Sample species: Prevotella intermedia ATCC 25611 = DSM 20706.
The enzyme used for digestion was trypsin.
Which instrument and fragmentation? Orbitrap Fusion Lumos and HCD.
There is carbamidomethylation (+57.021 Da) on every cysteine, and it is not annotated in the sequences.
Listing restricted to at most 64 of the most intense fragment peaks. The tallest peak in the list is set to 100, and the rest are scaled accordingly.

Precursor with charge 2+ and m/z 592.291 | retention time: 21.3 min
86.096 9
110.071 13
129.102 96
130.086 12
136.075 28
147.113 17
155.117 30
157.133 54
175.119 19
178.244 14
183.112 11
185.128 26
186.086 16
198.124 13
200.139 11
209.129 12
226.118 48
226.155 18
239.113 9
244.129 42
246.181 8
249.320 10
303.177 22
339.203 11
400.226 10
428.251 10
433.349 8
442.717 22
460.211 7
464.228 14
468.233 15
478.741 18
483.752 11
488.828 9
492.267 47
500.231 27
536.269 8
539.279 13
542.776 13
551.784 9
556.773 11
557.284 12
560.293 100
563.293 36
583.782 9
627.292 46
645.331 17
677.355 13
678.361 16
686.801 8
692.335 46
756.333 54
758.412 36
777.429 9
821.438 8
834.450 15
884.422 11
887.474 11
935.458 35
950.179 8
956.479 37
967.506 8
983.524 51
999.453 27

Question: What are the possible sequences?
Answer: ALDKEYAAM(ox)R
Estimated confidence: very high, 99%

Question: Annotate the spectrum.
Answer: 86.10 -> Imm-L/I; 136.08 -> Imm-Y; 157.13 -> a2; 175.12 -> y1; 185.13 -> b2; 428.25 -> b4; 442.72 -> y7 2+; 464.23 -> y4; 468.23 -> y8-CH4SO 2+; 500.23 -> y8 2+; 539.28 -> b5-H2O; 556.77 -> y9 2+; 560.29 -> parent-CH4SO 2+; 563.29 -> y5-CH4SO; 583.78 -> parent-NH3 2+; 627.29 -> y5; 692.34 -> y6-CH4SO; 756.33 -> y6; 884.42 -> y7; 935.46 -> y8-CH4SO; 999.45 -> y8

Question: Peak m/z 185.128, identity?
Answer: The m/z 185.128 peak is b2, meaning the first 2 residues (AL), charge 1+.

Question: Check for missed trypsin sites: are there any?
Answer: 1 skipped, after K4.

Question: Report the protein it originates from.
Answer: Thioredoxin (CTM62_03315, A0A2D3L5P3), residues 40 to 49; number of other genes with the same peptide: 9.

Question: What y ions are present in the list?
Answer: y1, y4, y5, y6, y7, y8 and y9.